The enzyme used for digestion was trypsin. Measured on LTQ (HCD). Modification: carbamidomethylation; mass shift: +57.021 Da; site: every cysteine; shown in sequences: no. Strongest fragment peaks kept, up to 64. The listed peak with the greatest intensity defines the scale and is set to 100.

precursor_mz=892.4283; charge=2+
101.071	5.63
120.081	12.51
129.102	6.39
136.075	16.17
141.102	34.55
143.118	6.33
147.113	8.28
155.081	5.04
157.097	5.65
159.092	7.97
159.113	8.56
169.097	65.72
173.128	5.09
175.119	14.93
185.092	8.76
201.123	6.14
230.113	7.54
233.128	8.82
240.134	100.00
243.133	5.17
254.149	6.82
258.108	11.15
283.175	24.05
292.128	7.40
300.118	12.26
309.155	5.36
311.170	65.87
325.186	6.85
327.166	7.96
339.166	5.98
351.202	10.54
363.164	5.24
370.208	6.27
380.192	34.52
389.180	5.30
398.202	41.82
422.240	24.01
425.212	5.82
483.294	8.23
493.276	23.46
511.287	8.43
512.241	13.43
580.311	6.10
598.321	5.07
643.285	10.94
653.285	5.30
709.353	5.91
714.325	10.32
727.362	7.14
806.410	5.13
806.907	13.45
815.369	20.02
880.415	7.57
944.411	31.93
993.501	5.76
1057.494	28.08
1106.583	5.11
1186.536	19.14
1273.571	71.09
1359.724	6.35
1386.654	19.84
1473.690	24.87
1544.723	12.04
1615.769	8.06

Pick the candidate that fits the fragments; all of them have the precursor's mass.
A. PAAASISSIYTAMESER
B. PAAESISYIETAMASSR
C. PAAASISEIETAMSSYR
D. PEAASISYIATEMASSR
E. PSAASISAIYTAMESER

Option C. The number of matched b and y ions is 13 for A, 5 for B, 21 for C, 1 for D and 3 for E.

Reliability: confident, 99%
Peak assignments: 136.08 = immonium Y; 141.10 = a2; 169.10 = b2; 173.13 = internal SI-CO; 175.12 = y1; 201.12 = internal SI; 230.11 = internal AAS; 240.13 = b3; 243.13 = internal EI; 283.18 = a4; 311.17 = b4; 370.21 = a5; 380.19 = b5-H2O; 398.20 = b5; 425.21 = y3; 483.29 = a6; 493.28 = b6-H2O; 511.29 = b6; 512.24 = y4; 580.31 = b7-H2O; 598.32 = b7; 643.29 = y5; 709.35 = b8-H2O; 714.33 = y6; 727.36 = b8; 815.37 = y7; 944.41 = y8; 1057.49 = y9; 1186.54 = y10; 1273.57 = y11; 1386.65 = y12; 1473.69 = y13; 1544.72 = y14; 1615.77 = y15